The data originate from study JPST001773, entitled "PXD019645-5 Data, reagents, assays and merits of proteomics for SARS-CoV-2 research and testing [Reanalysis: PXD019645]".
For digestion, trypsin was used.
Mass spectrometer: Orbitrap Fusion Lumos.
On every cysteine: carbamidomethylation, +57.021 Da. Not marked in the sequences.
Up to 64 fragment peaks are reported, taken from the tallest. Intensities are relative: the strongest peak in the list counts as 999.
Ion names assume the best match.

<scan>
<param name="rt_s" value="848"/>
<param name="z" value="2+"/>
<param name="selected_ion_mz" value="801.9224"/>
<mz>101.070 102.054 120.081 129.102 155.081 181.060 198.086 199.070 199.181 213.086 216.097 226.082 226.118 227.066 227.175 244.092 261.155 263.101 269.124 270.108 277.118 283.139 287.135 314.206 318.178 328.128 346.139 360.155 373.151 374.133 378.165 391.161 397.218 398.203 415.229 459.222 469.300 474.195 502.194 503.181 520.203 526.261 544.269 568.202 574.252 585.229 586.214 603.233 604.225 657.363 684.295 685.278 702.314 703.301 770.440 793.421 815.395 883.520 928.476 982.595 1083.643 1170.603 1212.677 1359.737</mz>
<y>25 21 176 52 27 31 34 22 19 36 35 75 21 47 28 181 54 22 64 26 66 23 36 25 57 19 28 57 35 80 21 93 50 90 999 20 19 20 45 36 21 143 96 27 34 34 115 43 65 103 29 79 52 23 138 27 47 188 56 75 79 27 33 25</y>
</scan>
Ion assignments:
261.155	y2 +NK
318.178	y3 +G
415.229	y4 +P
544.269	y5 +E
657.363	y6 +L
770.440	y7 +L
883.520	y8 +L
982.595	y9 +V
1083.643	y10 +T
1212.677	y11 +E
1359.737	y12 +F
244.092	b2 +QD
391.161	b3 +F
520.203	b4 +E
129.102	y1-H2O
397.218	y4-H2O
398.203	y4-NH3
526.261	y5-H2O
226.082	b2-H2O
227.066	b2-NH3
373.151	b3-H2O
374.133	b3-NH3
502.194	b4-H2O
503.181	b4-NH3
603.233	b5-H2O
604.225	b5-NH3
702.314	b6-H2O
703.301	b6-NH3
815.395	b7-H2O
928.476	b8-H2O
1170.603	b10-H2O
101.070	a1
216.097	a2
793.421	precursor-NH3++
155.081	int PG
199.181	int LL-CO
227.175	int LL
263.101	int DF
269.124	int PGN
277.118	int FE
314.206	int TVL
360.155	int FET-H2O
378.165	int FET
469.300	int LLLE
102.054	imm E
120.081	imm F
ID: QDFETVLLLEPGNK
Posterior probability: 99%
Could also be: none found
Theoretical neutral mass: 1601.8301 Da | Precursor error: +0.1 ppm | Cleavages seen: 11 of 13 | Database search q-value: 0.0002 | Stretches of unproven order: Q1-D2, N13-K14